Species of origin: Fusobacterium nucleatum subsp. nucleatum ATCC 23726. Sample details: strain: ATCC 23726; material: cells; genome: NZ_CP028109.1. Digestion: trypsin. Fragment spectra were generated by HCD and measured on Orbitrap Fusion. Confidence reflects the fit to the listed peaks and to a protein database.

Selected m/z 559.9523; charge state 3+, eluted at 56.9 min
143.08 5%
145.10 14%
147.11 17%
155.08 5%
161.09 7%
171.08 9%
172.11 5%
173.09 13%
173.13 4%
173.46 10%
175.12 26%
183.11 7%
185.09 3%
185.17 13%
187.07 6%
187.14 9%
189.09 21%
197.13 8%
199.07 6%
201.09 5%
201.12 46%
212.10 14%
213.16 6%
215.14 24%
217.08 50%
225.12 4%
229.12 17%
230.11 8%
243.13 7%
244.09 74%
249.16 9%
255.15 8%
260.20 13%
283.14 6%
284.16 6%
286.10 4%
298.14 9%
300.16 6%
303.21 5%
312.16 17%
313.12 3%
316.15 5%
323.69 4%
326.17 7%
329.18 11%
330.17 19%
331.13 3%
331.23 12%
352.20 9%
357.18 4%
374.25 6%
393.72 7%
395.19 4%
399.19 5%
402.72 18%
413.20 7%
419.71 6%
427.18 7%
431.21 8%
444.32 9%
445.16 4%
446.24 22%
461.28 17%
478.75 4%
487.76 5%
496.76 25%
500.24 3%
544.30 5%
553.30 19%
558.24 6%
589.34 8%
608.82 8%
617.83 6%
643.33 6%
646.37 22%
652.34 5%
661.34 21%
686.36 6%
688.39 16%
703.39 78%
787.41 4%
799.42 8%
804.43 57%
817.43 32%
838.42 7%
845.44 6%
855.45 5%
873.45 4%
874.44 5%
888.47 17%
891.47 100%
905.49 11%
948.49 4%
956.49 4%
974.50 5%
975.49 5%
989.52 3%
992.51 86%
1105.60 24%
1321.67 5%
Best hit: GADLSELTSTGGQSAKR (uncertain) / GADLSEITSTGGQSAKR (uncertain)
Measured neutral mass: 1676.835 Da
Marked peaks, assuming the first: 175.12 (y1), 303.21 (y2), 374.25 (y3), 461.28 (y4), 589.34 (y5), 646.37 (y6), 323.69 (y6^2), 703.39 (y7), 352.20 (y7^2), 804.43 (y8), 402.72 (y8^2), 891.47 (y9), 446.24 (y9^2), 992.51 (y10), 496.76 (y10^2), 1105.60 (y11), 553.30 (y11^2), 617.83 (y12^2), 1321.67 (y13), 661.34 (y13^2), 244.09 (b3), 357.18 (b4), 686.36 (y7-NH3), 787.41 (y8-NH3), 393.72 (y8-H2O^2), 873.45 (y9-H2O), 874.44 (y9-NH3), 974.50 (y10-H2O), 975.49 (y10-NH3), 487.76 (y10-H2O^2), 544.30 (y11-H2O^2), 608.82 (y12-H2O^2), 652.34 (y13-H2O^2), 329.18 (a4), 161.09 (int(TS-CO)), 171.08 (int(TS-H2O)), 173.13 (int(LS-CO)), 183.11 (int(LS-H2O)), 187.07 (int(AD)), 187.14 (int(LT-CO)), 189.09 (int(TS)), 197.13 (int(LT-H2O)), 199.07 (int(SE-H2O)), 201.12 (int(LS)), 215.14 (int(LT)), 217.08 (int(SE)), 225.12 (int(EL-H2O)), 229.12 (int(DL)), 243.13 (int(EL)), 298.14 (int(DLS-H2O)), 300.16 (int(ADL)), 312.16 (int(LSE-H2O)), 316.15 (int(DLS)), 330.17 (int(LSE)), 431.21 (int(SELT))
Looks chimeric with: GATAEEDLALK [z=2] - 147.11 (y1), 230.11 (b3), 260.20 (y2), 331.23 (y3), 444.32 (y4), 688.39 (y6), 817.43 (y7), 888.47 (y8), 989.52 (y9)